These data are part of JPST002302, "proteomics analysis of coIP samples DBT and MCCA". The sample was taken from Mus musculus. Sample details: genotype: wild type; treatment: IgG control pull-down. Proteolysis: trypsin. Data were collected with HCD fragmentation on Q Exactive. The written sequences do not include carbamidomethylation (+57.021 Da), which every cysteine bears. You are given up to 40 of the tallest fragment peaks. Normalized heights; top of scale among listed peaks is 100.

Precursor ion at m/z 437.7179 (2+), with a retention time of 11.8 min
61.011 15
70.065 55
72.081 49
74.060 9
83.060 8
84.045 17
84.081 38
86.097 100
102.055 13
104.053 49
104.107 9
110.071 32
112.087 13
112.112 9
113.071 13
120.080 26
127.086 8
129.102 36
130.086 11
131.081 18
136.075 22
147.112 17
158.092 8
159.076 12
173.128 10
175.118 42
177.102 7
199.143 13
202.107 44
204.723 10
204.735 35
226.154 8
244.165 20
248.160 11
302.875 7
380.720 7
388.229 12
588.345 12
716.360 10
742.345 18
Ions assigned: 147.112 = y1 | 248.160 = y2 | 716.360 = y6 | 159.076 = b2 | 129.102 = y1-H2O | 130.086 = y1-NH3 | 131.081 = a2 | 74.060 = imm. T | 84.081 = imm. K-NH3 | 120.080 = imm. F | 136.075 = imm. Y
Likeliest peptide: ASGYTFTK, 90%
Modified residues: none
Matched intensity: 25%
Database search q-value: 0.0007
From protein: IgA heavy chain VDJ region (Ighv1-62, X5J4V1)
Location: 16-23
Species: Mus musculus